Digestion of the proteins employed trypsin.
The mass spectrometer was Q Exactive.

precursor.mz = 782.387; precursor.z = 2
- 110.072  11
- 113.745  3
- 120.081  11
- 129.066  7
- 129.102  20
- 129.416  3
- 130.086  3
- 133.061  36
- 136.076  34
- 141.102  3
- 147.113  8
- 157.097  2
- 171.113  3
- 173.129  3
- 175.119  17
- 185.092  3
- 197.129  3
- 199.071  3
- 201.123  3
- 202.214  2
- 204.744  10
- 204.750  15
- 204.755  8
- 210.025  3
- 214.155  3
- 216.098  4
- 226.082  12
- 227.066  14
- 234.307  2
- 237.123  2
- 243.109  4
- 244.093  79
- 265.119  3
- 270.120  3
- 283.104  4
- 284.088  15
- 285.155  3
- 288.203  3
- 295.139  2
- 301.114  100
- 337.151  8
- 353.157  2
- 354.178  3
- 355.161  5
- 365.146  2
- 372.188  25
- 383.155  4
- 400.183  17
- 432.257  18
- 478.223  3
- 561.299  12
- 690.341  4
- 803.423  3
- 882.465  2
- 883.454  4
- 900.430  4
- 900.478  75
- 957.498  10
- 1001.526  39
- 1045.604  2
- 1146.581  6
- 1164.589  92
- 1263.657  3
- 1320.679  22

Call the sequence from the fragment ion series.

The precursor's neutral mass is 1562.759 Da, given m/z 782.387 and charge 2+.

y ladder, starting at 19.018 for water plus a proton, read from the C-terminus:
y1 175.119: +156.101 = R
y2 288.203: +113.084 = L/I
y4 432.257: +144.054 = a mass that would fit G + S
y5 561.299: +129.042 = E
y6 690.341: +129.042 = E
y7 803.423: +113.082 = L/I
y8 900.478: +97.055 = P
y9 1001.526: +101.048 = T
y10 1164.589: +163.063 = Y
y11 1263.657: +99.068 = V
y12 1320.679: +57.022 = G
From the last y ion to the whole peptide (MH+): 243.09 = a mass that would fit D + Q, or E + N, or G + W

b series, read from the N-terminus, beginning at a proton (1.007):
b2 244.093: +243.086 = a mass that would fit D + Q, or E + N, or G + W
b3 301.114: +57.021 = G
b4 400.183: +99.069 = V

What the steps support is {243.086}GVYTPLEE{144.054}LR; they leave the rest open. L is written for L/I.

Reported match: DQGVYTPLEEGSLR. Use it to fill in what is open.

243.086 Da is DQ, whose residues add up to 243.086.
144.054 Da is GS, whose residues add up to 144.053.
Whole peptide: calculated 1562.758 Da, measured 1562.759.

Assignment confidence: 0.99
Labelled peaks:
int. GV-CO: 129.102
imm. Y: 136.076
int. GV: 157.097
int. SL-CO: 173.129
y1: 175.119
int. SL: 201.123
a2: 216.098
b2-H2O: 226.082
b2-NH3: 227.066
int. YT-CO: 237.123
b2: 244.093
int. YT: 265.119
b3-H2O: 283.104
b3-NH3: 284.088
int. QGV: 285.155
y2: 288.203
b3: 301.114
a4: 372.188
b4-NH3: 383.155
b4: 400.183
y4: 432.257
y5: 561.299
y6: 690.341
y7: 803.423
y8-H2O: 882.465
y8-NH3: 883.454
y8: 900.478
y9: 1001.526
y10-H2O: 1146.581
y10: 1164.589
y11: 1263.657
y12: 1320.679